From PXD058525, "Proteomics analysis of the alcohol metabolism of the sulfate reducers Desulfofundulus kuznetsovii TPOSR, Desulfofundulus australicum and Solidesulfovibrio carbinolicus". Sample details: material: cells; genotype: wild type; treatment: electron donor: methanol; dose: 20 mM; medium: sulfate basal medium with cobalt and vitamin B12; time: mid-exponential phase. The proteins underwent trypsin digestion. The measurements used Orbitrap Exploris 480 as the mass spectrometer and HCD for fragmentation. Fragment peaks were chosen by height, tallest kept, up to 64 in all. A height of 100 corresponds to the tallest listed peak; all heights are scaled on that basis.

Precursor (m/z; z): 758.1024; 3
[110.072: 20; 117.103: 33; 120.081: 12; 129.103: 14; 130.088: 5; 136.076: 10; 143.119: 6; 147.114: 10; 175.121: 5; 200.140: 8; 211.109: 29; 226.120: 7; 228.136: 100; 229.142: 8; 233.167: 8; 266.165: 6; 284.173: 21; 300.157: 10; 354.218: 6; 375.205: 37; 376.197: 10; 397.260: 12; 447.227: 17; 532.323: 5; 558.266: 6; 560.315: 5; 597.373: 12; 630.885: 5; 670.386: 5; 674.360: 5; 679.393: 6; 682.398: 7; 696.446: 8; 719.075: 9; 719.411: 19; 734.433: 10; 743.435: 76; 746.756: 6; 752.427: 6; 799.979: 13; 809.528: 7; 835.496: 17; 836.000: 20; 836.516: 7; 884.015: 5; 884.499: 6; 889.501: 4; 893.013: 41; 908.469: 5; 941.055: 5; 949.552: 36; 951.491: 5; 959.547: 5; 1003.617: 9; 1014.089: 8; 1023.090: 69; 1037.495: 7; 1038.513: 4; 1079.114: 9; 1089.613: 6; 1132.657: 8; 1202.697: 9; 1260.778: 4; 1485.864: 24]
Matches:
1) VQFIDALPQKEGHLVTVLHK - 0.99
Modified residues: none
Chemical formula: C105H170N28O28
Monoisotopic mass: 2271.2739 Da
Explained intensity: 77%
Cleavages seen: 16 of 19
Specificity: one end was not made by the enzyme
Labelled peaks: 147.11 is y(1) | 284.17 is y(2) | 397.26 is y(3) | 597.37 is y(5) | 696.45 is y(6) | 809.53 is y(7) | 1003.62 is y(9) | 1132.66 is y(10) | 630.89 is y(11)^2 | 1485.86 is y(13) | 743.44 is y(13)^2 | 799.98 is y(14)^2 | 835.50 is y(15)^2 | 893.01 is y(16)^2 | 949.55 is y(17)^2 | 1023.09 is y(18)^2 | 682.40 is y(18)^3 | 228.14 is b(2) | 375.21 is b(3) | 674.36 is b(6) | 884.50 is b(8) | 129.10 is y(1)-18 | 130.09 is y(1)-17 | 266.17 is y(2)-18 | 734.43 is y(13)-18^2 | 884.02 is y(16)-18^2 | 1014.09 is y(18)-18^2 | 211.11 is b(2)-17 | 200.14 is a(2) | 752.43 is precursor-17^3 | 226.12 is int. PQ | 300.16 is int. IDA | 354.22 is int. PQK | 447.23 is int. FIDA | 110.07 is imm(H) | 120.08 is imm(F) | 836.00 is y(15)^2 iso1